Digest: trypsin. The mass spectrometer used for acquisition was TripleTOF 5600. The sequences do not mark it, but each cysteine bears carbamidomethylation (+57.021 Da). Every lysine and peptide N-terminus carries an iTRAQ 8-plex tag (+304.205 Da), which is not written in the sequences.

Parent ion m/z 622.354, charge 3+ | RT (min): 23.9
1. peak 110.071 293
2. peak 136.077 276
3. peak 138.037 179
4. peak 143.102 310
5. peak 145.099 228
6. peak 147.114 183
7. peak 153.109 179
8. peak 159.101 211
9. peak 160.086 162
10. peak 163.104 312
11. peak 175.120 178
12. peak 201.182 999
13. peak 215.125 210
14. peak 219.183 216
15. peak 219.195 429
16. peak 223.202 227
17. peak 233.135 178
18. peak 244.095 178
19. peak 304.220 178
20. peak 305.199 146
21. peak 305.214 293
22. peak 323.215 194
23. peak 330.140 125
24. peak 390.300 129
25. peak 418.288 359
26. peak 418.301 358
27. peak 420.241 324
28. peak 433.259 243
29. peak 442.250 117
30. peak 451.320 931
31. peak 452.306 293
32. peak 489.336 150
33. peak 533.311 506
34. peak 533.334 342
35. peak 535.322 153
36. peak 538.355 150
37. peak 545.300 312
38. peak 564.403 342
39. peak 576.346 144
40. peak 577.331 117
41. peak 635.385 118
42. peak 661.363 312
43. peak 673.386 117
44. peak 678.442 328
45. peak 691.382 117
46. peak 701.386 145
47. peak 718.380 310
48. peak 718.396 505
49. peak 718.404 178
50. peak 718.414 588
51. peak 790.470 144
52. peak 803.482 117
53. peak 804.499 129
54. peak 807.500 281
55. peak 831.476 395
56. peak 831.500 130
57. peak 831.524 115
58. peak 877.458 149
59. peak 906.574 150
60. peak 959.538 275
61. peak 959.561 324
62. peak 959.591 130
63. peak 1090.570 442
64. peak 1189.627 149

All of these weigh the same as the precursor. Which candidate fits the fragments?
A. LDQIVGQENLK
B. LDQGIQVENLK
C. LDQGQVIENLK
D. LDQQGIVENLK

The answer is B.

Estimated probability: 99%
Peaks accounted for: y1 (451.32), y2 (564.40), y3 (678.44), y4 (807.50), y5 (906.57), b1 (418.30), b2 (533.33), b3 (661.36), b4 (718.40), b5 (831.48), b6 (959.54), y4-NH3 (790.47), b4-NH3 (701.39), a1 (390.30), whole tag (305.21)